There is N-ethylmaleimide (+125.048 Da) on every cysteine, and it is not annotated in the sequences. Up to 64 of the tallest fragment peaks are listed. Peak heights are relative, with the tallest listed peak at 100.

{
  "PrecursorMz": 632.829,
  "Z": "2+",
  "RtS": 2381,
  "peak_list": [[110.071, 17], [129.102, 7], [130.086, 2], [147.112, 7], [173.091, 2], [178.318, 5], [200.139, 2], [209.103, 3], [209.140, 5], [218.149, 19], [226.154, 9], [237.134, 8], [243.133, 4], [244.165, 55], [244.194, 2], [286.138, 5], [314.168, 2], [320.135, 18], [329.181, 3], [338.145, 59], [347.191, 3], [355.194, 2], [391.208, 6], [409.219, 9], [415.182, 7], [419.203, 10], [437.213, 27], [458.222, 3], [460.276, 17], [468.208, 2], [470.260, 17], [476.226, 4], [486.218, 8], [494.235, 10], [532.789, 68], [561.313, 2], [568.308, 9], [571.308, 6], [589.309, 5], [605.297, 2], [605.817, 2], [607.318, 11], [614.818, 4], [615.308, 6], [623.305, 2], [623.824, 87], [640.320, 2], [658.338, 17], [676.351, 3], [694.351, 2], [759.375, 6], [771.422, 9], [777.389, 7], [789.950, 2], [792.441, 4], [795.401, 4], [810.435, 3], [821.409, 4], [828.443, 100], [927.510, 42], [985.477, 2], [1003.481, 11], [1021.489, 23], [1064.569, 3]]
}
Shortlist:
1. EAHVGISTPEPK [0.99]
Mods: none; Elemental formula: C55H89N15O19; Intensity explained: 85%; Observed mass: 1263.643 Da
Fragment annotation:
y8: 828.443
p-H2O++: 623.824
y10++: 532.789
b3: 338.145
y2: 244.165
y9: 927.510
b4: 437.213
b10: 1021.489
b3-H2O: 320.135
imm H: 110.071
y4: 470.260
y6: 658.338
b10-H2O: 1003.481
b6: 607.318
b5: 494.235
b4-H2O: 419.203
y7: 771.422
a4: 409.219
y2-H2O: 226.154
y11++: 568.308
int HV: 237.134
y1-H2O: 129.102
b8-H2O: 777.389
y1: 147.112
int STPE: 415.182
y5: 571.308
b6-H2O: 589.309
int STP: 286.138
int HV-CO: 209.140
b5-H2O: 476.226
b8: 795.401
y10: 1064.569
int AH: 209.103
y8-H2O: 810.435
b7: 694.351
y1-NH3: 130.086
y3-H2O: 355.194
a2: 173.091

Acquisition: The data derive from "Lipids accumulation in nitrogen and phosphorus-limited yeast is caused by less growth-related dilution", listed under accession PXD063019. Species listed for the study: Yarrowia lipolytica and Rhodotorula toruloides. Sample details: strain: IFO0880; material: cells; method: label-free data-dependent acquisition, Orbitrap Fusion Lumos. Proteolytic enzyme: trypsin. Ions fragmented via HCD.